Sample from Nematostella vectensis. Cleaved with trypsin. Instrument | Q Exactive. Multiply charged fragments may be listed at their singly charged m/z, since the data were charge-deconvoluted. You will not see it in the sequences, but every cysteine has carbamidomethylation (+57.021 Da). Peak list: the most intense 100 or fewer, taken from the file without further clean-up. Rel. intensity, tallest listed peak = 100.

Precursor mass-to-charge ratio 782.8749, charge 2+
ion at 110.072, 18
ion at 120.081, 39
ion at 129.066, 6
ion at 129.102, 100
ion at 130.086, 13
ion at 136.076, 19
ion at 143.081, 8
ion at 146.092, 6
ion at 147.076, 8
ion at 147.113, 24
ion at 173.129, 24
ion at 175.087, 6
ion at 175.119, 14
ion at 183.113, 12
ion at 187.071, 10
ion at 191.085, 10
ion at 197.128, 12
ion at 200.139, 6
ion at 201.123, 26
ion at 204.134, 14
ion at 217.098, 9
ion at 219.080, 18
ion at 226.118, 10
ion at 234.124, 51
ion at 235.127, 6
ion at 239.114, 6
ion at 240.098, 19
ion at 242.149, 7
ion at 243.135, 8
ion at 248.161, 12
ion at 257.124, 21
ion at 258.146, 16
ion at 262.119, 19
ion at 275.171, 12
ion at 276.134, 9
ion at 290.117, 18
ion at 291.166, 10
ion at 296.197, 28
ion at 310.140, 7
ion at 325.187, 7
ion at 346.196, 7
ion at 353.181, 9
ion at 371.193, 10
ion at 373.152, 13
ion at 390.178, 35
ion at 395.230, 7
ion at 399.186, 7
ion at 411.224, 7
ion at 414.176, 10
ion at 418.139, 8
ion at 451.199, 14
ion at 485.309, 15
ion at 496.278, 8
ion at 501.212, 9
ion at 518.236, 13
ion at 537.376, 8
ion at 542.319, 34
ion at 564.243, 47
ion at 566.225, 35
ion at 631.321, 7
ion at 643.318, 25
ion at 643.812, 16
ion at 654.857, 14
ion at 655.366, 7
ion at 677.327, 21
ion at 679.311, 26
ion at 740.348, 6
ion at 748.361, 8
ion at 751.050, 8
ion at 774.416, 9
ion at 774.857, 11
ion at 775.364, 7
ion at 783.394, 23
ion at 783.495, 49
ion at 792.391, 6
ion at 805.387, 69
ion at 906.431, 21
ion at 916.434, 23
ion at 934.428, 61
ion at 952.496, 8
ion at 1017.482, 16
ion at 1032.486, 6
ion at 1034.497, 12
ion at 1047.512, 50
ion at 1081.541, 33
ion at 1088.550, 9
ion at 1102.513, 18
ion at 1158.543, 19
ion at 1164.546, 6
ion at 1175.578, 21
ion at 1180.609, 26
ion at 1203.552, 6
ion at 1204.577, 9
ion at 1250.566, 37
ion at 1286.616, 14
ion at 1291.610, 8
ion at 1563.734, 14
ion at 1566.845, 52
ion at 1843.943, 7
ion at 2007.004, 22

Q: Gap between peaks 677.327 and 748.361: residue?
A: Observed 71.034, residue mass 71.037, matched to alanine (A).

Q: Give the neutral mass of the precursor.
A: It is 1563.735 Da, since (m/z − 1.00728) × 2 gives that value.

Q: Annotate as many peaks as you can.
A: 147.113 y1, 275.171 y2, 564.243 y4, 677.327 y5, 748.361 y6, 805.387 y7, 934.428 y8, 1047.512 y9, 1175.578 y10, 262.119 b2, 390.178 b3, 518.236 b4, 631.321 b5, 129.102 y1-H2O, 130.086 y1-NH3, 258.146 y2-NH3, 1158.543 y10-NH3, 643.318 y11-H2O 2+, 643.812 y11-NH3 2+, 373.152 b3-NH3, 501.212 b4-NH3, 234.124 a2, 242.149 GAI internal, 353.181 QLE-H2O internal, 371.193 QLE internal, 418.139 CEQ internal, 120.081 imm(F), 235.127 a2 isotope

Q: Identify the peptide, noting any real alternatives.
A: NFQQLEGAICEQK
Confidence in the match: 99%

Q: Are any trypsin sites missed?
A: Zero.

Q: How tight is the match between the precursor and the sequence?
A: The expected m/z is 782.8748, making the error +0.1 ppm.

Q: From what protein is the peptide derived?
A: Uncharacterized protein (NEMVEDRAFT_v1g221287, A7T2A4), residues 53 to 65.